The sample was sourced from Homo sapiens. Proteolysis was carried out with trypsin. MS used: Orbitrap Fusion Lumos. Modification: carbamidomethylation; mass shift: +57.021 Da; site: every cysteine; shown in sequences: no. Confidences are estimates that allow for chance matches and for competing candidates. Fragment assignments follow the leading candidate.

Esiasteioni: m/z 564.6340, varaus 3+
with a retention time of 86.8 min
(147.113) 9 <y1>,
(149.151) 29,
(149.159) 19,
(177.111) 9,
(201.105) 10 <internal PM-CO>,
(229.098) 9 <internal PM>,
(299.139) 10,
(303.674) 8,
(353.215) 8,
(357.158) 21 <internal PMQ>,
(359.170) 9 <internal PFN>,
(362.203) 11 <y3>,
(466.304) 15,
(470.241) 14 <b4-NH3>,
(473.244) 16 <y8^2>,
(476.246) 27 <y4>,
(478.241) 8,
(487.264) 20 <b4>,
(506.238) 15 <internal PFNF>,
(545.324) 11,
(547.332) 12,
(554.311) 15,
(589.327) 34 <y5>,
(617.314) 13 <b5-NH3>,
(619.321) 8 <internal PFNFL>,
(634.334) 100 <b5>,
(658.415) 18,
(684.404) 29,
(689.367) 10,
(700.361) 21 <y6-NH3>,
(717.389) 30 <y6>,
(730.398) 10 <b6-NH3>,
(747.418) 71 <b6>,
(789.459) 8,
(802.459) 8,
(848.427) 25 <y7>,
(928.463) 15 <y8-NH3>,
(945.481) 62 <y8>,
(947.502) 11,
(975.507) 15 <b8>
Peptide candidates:
1) KPFNFLPMQINTNK (prob. 99%)
Modified residues: none | Calculated mass: 1690.8865 Da | Explained intensity: 71% | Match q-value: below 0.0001 | Protein: Pericentriolar material 1 protein (PCM1, Q15154) | Location: 139-152 | Species: Homo sapiens | Observed mass: 1690.880 Da | Residues the ladder does not order: K1-N4, T12-N13